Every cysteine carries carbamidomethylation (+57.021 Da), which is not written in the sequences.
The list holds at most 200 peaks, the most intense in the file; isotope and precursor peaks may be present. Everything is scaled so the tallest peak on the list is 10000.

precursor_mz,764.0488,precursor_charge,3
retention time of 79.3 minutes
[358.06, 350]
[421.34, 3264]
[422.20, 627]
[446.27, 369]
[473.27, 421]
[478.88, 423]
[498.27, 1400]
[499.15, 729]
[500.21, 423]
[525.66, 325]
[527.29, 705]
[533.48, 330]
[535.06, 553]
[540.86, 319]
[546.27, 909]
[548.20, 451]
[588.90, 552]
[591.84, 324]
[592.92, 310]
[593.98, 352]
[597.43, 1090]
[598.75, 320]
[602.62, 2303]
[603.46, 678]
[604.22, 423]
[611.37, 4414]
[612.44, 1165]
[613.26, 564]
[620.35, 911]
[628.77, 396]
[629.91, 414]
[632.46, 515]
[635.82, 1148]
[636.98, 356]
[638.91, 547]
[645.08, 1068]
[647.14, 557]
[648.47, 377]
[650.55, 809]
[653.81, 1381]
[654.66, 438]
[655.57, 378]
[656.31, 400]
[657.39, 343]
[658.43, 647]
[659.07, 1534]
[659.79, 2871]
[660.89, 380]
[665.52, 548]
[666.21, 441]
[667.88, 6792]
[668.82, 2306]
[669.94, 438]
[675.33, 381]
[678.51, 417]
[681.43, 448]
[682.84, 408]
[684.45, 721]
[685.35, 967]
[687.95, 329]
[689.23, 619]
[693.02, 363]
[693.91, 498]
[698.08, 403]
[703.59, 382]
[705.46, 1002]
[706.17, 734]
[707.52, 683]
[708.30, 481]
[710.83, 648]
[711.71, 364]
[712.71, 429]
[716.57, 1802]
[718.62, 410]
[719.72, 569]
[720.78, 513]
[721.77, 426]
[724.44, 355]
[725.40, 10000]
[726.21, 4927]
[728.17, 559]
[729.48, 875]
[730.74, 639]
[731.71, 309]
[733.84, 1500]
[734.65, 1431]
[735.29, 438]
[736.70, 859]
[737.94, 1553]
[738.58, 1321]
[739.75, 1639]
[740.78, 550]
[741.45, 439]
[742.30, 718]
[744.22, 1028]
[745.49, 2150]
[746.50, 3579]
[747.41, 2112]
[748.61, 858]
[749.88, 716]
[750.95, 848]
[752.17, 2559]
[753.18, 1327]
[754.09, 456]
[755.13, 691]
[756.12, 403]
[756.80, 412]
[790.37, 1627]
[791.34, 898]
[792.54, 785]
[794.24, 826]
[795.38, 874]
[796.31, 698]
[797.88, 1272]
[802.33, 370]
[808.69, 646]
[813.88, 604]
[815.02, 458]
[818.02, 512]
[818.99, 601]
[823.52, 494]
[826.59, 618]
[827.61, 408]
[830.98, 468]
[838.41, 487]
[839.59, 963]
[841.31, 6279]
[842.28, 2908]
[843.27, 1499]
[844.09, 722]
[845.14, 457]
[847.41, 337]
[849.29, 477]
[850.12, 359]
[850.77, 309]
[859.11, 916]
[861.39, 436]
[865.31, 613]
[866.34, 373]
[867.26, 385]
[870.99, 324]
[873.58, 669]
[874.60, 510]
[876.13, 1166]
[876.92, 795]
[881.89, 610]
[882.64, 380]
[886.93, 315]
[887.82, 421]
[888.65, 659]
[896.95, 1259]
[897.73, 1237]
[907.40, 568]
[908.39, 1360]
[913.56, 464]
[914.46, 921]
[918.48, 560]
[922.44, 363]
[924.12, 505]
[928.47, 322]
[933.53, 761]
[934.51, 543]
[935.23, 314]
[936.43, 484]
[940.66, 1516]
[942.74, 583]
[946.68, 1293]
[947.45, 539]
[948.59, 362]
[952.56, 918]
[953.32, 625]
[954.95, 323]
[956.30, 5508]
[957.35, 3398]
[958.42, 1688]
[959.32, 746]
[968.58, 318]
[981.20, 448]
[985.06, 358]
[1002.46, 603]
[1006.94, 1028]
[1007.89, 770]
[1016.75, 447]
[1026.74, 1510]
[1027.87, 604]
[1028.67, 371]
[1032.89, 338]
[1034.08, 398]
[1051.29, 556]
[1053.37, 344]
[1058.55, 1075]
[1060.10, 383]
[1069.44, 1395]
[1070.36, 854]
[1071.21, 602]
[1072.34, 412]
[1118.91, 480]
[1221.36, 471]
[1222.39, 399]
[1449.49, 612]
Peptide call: EIHGENNWAGLLDPMDPLLR
ID confidence: 0.99
PTMs: none; Elemental formula: C101H156N28O31S; Monoisotopic mass: 2289.1212 Da; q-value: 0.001
Interpreted peaks:
421.34  y7++
498.27  y4
611.37  b11++
620.35  y11++
659.07  b12-H2O++
667.88  b12++
716.57  b13-H2O++
725.40  b13++
744.22  y6
794.24  b7
839.59  b15++
841.31  y7
842.28  y7 isotope
896.95  b16++
956.30  y8 or y17++
1058.55  b19++
1069.44  y9
1070.36  y9 isotope

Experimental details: Protein digestion was performed with trypsin. Fragmentation | CID. Fragment tolerance: 0.5 m/z.